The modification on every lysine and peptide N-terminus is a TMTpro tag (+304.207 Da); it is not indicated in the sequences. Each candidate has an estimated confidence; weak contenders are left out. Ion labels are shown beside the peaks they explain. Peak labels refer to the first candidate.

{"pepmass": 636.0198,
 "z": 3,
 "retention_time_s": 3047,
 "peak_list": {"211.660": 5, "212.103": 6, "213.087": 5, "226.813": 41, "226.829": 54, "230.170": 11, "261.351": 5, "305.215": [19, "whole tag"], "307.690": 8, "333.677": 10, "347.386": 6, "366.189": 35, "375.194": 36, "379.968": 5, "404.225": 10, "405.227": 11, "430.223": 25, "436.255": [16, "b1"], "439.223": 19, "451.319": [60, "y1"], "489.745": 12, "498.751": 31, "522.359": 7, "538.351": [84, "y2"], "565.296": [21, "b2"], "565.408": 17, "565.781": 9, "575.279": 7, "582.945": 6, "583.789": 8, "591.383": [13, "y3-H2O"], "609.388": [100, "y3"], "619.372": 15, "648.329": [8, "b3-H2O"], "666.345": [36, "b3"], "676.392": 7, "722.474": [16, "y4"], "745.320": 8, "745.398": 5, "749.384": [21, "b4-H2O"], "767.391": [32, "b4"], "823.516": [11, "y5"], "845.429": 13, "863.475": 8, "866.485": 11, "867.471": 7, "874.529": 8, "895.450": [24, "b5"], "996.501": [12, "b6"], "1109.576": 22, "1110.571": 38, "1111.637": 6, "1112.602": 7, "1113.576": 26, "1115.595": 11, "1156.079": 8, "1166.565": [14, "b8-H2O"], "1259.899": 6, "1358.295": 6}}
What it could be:
#1 METTQTSTIASK 99%
Mods: only the fixed ones; Formula: C68[13C]14H142N16[15N]4O28S; Share of listed intensity explained: 45%; Bonds covered: 11 of 11; Observed mass: 1905.038 Da; Residues the ladder does not order: none

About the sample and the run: Protease: trypsin. Instrument = Orbitrap Fusion Lumos.